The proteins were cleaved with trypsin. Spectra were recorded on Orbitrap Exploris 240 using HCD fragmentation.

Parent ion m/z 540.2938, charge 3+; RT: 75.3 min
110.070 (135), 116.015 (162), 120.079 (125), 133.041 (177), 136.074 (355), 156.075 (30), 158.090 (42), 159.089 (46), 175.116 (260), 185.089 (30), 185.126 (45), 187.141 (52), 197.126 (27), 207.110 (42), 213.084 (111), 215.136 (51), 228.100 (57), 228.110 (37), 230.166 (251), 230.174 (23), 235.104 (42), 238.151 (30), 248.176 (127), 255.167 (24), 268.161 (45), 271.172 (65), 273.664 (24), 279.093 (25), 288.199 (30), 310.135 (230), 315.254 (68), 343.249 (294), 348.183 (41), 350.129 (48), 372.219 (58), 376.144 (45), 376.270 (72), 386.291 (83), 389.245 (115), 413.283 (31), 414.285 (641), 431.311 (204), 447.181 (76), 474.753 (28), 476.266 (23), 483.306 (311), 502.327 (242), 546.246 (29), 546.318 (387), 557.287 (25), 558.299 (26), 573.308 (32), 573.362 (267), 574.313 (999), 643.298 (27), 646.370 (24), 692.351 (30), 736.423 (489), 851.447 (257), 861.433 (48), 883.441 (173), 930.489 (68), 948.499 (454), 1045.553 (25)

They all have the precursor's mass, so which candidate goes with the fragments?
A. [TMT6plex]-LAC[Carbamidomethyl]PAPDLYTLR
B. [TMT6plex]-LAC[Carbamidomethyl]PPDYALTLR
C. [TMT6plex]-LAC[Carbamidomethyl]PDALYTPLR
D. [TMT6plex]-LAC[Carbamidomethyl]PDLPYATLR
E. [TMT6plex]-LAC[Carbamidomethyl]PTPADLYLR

The peptide is [TMT6plex]-LAC[Carbamidomethyl]PPDYALTLR (B).

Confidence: 0.99
Fragment ions:
133.04: Imm-C(cam)
136.07: Imm-Y
158.09: y1-NH3
175.12: y1
185.09: PD-CO internal
185.13: AL internal
187.14: LT-CO internal
197.13: LT-H2O internal
207.11: YA-CO internal
213.08: PD internal
215.14: LT internal
230.17: tag ion
235.10: YA internal
271.17: y2-NH3
279.09: DY internal
288.20: y2
310.14: PPD internal
315.25: a1
343.25: b1
350.13: DYA internal
372.22: y3-NH3
376.14: PDY internal
386.29: a2
389.25: y3
414.29: b2
447.18: PDYA internal
474.75: y8++
502.33: y4
546.32: a3
573.36: y5
574.31: b3
736.42: y6
851.45: y7
883.44: b6
930.49: y8-H2O
948.50: y8
1045.55: y9